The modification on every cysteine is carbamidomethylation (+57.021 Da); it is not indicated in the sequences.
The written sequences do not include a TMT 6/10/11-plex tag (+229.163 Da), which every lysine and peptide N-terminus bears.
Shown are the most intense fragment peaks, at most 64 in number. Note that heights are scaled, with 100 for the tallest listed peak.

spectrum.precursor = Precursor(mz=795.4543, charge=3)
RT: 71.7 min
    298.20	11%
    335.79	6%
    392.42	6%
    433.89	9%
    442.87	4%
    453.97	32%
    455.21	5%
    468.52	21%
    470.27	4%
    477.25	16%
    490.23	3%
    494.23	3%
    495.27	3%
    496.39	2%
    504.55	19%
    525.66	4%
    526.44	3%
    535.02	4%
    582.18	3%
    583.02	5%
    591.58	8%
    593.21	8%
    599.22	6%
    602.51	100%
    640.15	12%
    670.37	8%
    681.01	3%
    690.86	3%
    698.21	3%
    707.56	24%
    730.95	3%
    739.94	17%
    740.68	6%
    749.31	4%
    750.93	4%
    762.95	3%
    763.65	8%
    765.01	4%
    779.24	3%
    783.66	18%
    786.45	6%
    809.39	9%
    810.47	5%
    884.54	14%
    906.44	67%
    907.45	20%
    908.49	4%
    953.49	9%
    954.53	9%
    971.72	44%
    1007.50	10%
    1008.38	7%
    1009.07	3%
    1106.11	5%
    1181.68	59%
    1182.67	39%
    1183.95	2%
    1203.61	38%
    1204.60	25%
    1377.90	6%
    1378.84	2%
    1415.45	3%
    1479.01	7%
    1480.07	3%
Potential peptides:
* IQQALTSPLPVTPPLEGTHR: firm
Modifications: only the fixed ones; Molecular formula: C104[13C]4H179N28[15N]O31; Calculated mass: 2383.3426 Da; Mass error: -0.7 ppm; Cleavages seen: 11 of 19; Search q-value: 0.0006; From protein: Phosphatase and actin regulator 4 (Phactr4, Q501J7); Precursor neutral mass: 2383.341 Da
Fragment ions: 453.97: y8 2+ | 470.27: y4 | 504.55: y9 2+ | 591.58: b9 2+ | 593.21: y11-H2O 2+ | 599.22: y5 | 602.51: y11 2+ | 640.15: b10 2+ | 670.37: b4 | 707.56: y13 2+ | 730.95: b12-H2O 2+ | 739.94: b12 2+ | 750.93: y14 2+ | 783.66: b5 | 809.39: y7 | 810.47: y7 13C | 884.54: b6 | 906.44: y8 | 907.45: y8 13C | 953.49: b7-H2O | 954.53: b7-NH3 | 971.72: b7 | 1007.50: y9 | 1008.38: y9 13C | 1181.68: b9 | 1182.67: b9 13C | 1203.61: y11 | 1204.60: y11 13C | 1377.90: b11 | 1378.84: b11 13C

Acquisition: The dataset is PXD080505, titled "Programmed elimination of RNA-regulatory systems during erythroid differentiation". Organisms in this study: Homo sapiens and Mus musculus. Sample details: material: sorted blood reticulocytes; method: TMT multiplexed, SPS-MS3 with FAIMS; fraction: BPRP fraction 01. Enzyme: trypsin. Method used for fragmentation: CID. Fragment m/z values are accurate only to about 0.5.